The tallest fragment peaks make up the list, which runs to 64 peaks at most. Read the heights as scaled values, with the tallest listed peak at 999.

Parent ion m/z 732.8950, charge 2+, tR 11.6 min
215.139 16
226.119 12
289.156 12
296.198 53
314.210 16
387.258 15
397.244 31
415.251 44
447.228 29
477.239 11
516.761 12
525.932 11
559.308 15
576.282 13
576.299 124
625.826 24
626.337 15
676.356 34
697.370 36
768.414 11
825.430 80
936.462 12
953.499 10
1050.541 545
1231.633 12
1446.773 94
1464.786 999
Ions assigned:
1464.786 → precursor
1050.541 → y11
576.299 → y12²⁺
825.430 → y9
296.198 → b3-H2O
415.251 → b4
697.370 → y7
676.356 → y14²⁺
397.244 → b4-H2O
447.228 → y5
625.826 → y13²⁺
314.210 → b3
215.139 → b2
387.258 → a4
936.462 → y10-NH3
516.761 → y11-H2O²⁺
226.119 → int. PQ
768.414 → b8
953.499 → y10
Peptide: LTVTPQGAHLASGGR
P(correct): 99%
Modifications: none
Error: -6.2 ppm
Explained intensity: 92%
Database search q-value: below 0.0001
Residues whose order the peaks leave open: G7-A8, H9-L10, A11-R15

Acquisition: This one is from Akkermansia muciniphila ATCC BAA-835. Sample details: strain: ATCC BAA-835; treatment: monoculture; medium: BHI base medium; material: cell pellet; time: 24 h. Protease used: trypsin. For these measurements the instrument was timsTOF Pro.